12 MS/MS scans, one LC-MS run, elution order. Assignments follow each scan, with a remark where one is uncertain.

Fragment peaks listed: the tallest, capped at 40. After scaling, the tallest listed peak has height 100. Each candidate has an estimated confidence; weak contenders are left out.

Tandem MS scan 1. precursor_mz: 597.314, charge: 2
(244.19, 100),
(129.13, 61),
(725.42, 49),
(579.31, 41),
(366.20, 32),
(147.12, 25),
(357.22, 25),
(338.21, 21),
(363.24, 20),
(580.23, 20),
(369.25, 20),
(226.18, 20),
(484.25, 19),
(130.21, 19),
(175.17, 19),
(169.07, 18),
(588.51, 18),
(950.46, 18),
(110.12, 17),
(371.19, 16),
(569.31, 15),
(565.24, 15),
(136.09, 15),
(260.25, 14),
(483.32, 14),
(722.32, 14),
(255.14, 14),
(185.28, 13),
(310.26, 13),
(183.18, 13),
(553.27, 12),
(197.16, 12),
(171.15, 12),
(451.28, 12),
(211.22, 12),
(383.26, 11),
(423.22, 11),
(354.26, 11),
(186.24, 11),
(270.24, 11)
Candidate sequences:
#1 IDHIDGLADPK, probability 90%
Fragment assignments:
mz,ion
147.12,y1+
244.19,y2+
483.32,y9++
366.20,b3+
950.46,b9+
129.13,y1-H2O+
226.18,y2-H2O+
211.22,b2-H2O+
338.21,a3+
451.28,a4+
588.51,precursor-H2O++
110.12,H immonium

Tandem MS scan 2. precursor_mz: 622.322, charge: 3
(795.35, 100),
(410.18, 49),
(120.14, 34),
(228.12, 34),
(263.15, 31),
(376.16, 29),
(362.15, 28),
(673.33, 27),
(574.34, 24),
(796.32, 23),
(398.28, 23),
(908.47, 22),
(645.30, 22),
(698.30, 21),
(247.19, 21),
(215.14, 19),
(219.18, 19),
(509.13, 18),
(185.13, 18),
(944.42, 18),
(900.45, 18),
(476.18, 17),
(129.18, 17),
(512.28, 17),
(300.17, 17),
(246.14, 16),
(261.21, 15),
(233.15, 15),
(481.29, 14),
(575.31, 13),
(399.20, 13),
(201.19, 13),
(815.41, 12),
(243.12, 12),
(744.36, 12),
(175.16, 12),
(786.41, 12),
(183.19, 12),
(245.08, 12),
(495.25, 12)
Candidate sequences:
#1 LEQQMNNVLPWLHSR, probability 99%
Fragment assignments:
mz,ion
175.16,y1+
512.28,y4+
698.30,y5+
795.35,y6+
398.28,y6++
908.47,y7+
243.12,b2+
744.36,b6+
245.08,y2-NH3+
481.29,b4-H2O+
215.14,a2+
495.25,y4-NH3+ or y8-H2O++
796.32,y6+ M+1

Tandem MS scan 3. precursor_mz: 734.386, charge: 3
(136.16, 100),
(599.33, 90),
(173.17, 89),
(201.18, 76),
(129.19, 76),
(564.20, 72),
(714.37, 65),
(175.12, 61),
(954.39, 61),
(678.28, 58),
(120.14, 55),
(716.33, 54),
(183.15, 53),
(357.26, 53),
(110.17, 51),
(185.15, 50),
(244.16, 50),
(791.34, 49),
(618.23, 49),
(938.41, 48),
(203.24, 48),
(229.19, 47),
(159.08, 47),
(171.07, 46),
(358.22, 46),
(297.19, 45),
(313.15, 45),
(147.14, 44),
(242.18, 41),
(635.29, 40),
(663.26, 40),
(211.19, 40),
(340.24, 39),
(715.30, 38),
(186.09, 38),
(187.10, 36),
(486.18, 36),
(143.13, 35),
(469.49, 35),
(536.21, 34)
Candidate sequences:
#1 VAAASAGGVVGSLSQSQLGDLGEK, probability 60%
#2 none of these, probability 40%
Fragment assignments:
mz,ion
147.14,y1+
618.23,y6+
171.07,b2+
242.18,b3+
313.15,b4+
564.20,b14++
129.19,y1-H2O+
143.13,a2+

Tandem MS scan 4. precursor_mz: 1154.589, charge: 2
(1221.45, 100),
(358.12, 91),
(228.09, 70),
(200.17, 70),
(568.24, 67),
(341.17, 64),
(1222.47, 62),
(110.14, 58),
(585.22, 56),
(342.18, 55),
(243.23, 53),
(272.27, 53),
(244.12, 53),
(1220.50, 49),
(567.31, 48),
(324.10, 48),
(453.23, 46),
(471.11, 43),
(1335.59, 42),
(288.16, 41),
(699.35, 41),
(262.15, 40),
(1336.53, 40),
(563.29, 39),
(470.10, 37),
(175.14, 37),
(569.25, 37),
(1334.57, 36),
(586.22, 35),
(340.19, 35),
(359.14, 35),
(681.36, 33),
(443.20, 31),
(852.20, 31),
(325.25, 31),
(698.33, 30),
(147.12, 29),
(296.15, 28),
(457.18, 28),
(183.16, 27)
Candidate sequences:
#1 QVLEDILYNPTTTSAVATESR, probability 99%
Fragment assignments:
mz,ion
175.14,y1+
262.15,y2+
563.29,y5+
1220.50,y12+
1334.57,y13+
228.09,b2+
341.17,b3+
470.10,b4+
585.22,b5+
698.33,b6+
453.23,b4-NH3+
567.31,b5-H2O+
568.24,b5-NH3+
200.17,a2+

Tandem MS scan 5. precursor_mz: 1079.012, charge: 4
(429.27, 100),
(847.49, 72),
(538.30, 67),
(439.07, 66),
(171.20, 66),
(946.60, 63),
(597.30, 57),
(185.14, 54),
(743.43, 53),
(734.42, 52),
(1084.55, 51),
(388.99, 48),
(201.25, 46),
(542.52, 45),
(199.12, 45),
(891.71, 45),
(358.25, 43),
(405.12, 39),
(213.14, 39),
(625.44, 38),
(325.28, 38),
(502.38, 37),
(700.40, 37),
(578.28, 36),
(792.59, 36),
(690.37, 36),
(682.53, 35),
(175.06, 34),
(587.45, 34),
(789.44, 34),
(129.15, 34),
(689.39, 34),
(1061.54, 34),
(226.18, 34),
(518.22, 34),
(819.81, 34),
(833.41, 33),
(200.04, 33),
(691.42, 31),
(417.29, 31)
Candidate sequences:
#1 VILTGDHITDSTSSQDEYNQPQVNISLDSAGGNIM(ox)SNFTK, probability 60%
#2 none of these, probability 40%
Fragment assignments:
mz,ion
743.43,y6+
1084.55,y10+
213.14,b2+
129.15,y1-H2O+
185.14,a2+

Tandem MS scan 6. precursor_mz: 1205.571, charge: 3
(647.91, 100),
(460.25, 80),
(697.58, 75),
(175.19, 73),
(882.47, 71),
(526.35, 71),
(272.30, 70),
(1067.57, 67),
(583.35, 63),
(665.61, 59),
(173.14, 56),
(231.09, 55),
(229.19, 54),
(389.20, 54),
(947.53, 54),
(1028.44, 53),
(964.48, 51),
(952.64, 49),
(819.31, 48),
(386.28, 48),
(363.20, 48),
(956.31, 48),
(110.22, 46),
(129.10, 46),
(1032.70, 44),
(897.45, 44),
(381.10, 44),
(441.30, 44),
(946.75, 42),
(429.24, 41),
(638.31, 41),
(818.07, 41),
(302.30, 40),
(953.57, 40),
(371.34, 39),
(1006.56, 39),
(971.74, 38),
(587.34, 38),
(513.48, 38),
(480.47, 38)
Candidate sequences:
#1 DKHM(ox)TADAAAHEVIEGQATALEELDDEYLKER, probability 90%
Fragment assignments:
mz,ion
175.19,y1+
952.64,y7+
1067.57,y8+
381.10,b3+
1028.44,b10+
583.35,b11++
647.91,b12++
697.58,b13++
946.75,b18++
1032.70,b20++
110.22,H immonium

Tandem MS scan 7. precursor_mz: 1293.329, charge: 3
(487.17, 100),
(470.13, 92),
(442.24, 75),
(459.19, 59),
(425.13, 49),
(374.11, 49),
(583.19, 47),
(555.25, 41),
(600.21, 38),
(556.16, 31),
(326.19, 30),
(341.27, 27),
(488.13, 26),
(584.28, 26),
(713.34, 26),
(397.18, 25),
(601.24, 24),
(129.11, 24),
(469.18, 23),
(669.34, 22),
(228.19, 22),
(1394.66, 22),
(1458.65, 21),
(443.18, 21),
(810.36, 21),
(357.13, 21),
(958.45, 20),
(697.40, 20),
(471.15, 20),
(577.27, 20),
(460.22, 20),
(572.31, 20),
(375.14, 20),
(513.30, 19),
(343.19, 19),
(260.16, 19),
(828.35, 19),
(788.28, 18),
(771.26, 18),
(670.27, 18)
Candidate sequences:
#1 SGDNIILNMPNNVTFDSSSATLKPAGANTLTGVAM(ox)VLK, probability 60%
#2 none of these, probability 40%
Fragment assignments:
mz,ion
260.16,y2+
577.27,y5+
1458.65,y15+
374.11,b4+
487.17,b5+
600.21,b6+
713.34,b7+
958.45,b9+
129.11,y1-H2O+
341.27,y3-H2O+
469.18,b5-H2O+
470.13,b5-NH3+
583.19,b6-NH3+
810.36,b8-NH3+
459.19,a5+
572.31,a6+
357.13,b4-NH3+ or b7++
471.15,b5-NH3+ M+1
488.13,b5+ M+1

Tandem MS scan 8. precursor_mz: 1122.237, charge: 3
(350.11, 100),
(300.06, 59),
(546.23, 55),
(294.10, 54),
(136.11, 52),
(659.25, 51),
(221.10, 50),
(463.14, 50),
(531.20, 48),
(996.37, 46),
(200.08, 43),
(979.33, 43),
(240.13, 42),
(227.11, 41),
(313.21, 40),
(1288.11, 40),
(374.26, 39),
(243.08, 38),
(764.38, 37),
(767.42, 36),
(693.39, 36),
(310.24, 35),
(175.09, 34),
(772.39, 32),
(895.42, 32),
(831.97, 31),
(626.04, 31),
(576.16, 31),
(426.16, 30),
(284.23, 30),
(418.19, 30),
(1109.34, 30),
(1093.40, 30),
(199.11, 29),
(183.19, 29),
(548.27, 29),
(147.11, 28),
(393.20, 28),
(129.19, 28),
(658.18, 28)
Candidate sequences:
#1 YGELLTLPNADRVNPDNPIYLTMAGNEVFK, probability 90%
Fragment assignments:
mz,ion
147.11,y1+
294.10,y2+
393.20,y3+
693.39,y6+
764.38,y7+
895.42,y8+
996.37,y9+
1288.11,y23++
221.10,b2+
350.11,b3+
463.14,b4+
576.16,b5+
129.19,y1-H2O+
772.39,b7-H2O+
548.27,a5+
136.11,Y immonium

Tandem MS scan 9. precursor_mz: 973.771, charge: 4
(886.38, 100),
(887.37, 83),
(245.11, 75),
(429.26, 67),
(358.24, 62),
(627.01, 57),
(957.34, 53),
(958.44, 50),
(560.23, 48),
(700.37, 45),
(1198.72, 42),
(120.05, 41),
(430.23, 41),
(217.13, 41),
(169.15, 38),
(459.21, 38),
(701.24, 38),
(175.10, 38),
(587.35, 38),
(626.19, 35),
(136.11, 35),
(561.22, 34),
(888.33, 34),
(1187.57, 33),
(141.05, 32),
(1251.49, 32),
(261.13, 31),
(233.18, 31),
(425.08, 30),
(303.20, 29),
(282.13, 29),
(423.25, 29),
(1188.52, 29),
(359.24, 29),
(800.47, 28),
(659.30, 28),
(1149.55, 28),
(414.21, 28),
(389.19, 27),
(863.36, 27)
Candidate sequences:
#1 FTNENGNKPPVSLIVGREDNLVPFIAIAGEIQGVGAR, probability 90%
Fragment assignments:
mz,ion
175.10,y1+
303.20,y3+
459.21,y5+
587.35,y6+
700.37,y7+
886.38,y9+
957.34,y10+
389.19,b7++
1198.72,b11+
120.05,F immonium

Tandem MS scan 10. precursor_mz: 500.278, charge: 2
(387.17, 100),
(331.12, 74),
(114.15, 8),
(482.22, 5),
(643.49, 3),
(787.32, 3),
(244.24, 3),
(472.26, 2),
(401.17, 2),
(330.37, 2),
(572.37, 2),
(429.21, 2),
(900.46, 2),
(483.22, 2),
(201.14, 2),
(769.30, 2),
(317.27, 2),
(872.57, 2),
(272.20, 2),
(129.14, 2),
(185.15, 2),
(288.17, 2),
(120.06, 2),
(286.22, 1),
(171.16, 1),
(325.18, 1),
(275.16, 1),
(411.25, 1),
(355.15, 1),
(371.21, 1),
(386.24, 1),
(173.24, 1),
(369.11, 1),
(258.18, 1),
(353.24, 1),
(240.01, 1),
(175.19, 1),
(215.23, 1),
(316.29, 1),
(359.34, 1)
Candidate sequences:
#1 EKEEPVIR, probability 80%
#2 none of these, probability 20%
Fragment assignments:
mz,ion
387.17,b3+ or y3+

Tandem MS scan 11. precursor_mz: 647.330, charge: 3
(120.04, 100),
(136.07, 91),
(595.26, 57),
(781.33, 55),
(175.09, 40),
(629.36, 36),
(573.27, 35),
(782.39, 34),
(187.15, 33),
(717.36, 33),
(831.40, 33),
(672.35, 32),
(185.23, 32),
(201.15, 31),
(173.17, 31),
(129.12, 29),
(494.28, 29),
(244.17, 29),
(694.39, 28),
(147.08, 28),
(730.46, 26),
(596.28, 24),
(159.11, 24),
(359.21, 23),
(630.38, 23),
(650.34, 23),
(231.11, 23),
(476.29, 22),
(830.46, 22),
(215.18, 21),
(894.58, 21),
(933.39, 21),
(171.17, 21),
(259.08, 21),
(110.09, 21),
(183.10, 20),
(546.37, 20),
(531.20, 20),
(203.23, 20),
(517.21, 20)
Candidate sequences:
#1 VTFQVDADGLLSVTAM(ox)EK, probability 99%
Fragment assignments:
mz,ion
147.08,y1+
494.28,y4+
595.26,y5+
694.39,y6+
781.33,y7+
894.58,y8+
201.15,b2+
476.29,b4+
933.39,b9+
129.12,y1-H2O+
259.08,y2-NH3+
183.10,b2-H2O+
672.35,b6-H2O+
173.17,a2+
120.04,F immonium
596.28,y5+ M+1
782.39,y7+ M+1

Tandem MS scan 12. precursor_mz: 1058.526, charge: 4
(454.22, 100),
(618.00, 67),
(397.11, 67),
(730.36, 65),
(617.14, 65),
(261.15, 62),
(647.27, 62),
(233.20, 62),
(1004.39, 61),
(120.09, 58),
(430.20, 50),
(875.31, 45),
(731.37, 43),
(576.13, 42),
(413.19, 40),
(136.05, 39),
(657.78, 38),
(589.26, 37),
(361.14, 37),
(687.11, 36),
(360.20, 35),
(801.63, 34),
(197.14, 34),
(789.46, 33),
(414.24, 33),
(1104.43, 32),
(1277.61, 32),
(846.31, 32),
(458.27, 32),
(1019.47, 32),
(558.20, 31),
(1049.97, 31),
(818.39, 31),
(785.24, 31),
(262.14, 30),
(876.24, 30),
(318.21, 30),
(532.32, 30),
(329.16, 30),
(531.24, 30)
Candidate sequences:
#1 LFADEGINVM(ox)LVGDSLGMTIQGHDSTLPVTVEDIAYHTR, probability 40%
#2 LFADEGINVMLVGDSLGM(ox)TIQGHDSTLPVTVEDIAYHTR, probability 15%
#3 none of these, probability 45%
The fragments leave the site open.
Fragment assignments, taking the likeliest candidate:
mz,ion
413.19,y3+
647.27,y5+
875.31,y7+
1004.39,y8+
785.24,y21+++
261.15,b2+
233.20,a2+
576.13,y4+ or b5+
120.09,F immonium
136.05,Y immonium
876.24,y7+ M+1

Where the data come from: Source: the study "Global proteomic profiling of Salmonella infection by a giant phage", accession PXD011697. The sample originates from Salmonella phage SPN3US. Sample details: material: cells; medium: M9CA medium with glucose. Protein cleavage by trypsin. Measured on Orbitrap Fusion Lumos. MS2 resolution: low (0.5 m/z tolerance).